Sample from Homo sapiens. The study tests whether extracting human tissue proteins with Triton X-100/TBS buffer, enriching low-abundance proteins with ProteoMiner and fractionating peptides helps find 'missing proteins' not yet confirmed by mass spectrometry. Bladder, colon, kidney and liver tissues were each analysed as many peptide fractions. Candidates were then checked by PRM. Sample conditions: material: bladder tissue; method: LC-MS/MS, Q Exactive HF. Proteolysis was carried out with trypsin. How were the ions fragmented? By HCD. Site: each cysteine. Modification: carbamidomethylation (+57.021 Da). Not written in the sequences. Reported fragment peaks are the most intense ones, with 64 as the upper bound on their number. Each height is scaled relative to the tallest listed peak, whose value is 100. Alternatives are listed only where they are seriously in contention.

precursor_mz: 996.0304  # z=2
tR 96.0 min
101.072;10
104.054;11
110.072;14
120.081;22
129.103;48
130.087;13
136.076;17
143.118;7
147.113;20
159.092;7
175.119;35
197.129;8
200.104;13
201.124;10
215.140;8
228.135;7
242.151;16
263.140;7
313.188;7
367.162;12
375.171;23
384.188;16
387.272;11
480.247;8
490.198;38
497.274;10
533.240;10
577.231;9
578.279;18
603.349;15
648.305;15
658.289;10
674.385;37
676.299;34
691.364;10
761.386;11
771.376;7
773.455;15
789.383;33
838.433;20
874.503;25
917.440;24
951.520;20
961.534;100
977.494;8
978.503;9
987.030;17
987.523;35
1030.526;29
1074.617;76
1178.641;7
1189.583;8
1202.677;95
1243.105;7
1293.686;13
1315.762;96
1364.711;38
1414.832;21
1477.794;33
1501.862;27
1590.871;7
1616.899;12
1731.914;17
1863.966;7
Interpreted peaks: y1 at 175.119, y3 at 387.272, y5 at 603.349, y6 at 674.385, y7 at 773.455, y8 at 874.503, y9 at 961.534, y10 at 1074.617, y11 at 1202.677, y12 at 1315.762, y13 at 1414.832, y14 at 1501.862, y15 at 1616.899, y16 at 1731.914, b3 at 375.171, b4 at 490.198, b5 at 577.231, b6 at 676.299, b7 at 789.383, b8 at 917.440, b9 at 1030.526, b6-H2O at 658.289, b7-H2O at 771.376, a6 at 648.305, a7 at 761.386, precursor-H2O++ at 987.030, precursor-NH3++ at 987.523, int. LS at 201.124, int. LQ at 242.151, imm(Q) at 101.072, imm(M) at 104.054
Peptide matches:
- KMDDSVLQLSTVASELVR | 0.99
Modifications: none | Molecular formula: C84H147N23O30S | Error: +2.9 ppm | Explained intensity: 67% | From protein: Sorting nexin-33 (SNX33, Q8WV41) | Location: 387-404 | Organism: Homo sapiens | Residues the ladder does not order: K1-M2, S14-E15, L16-V17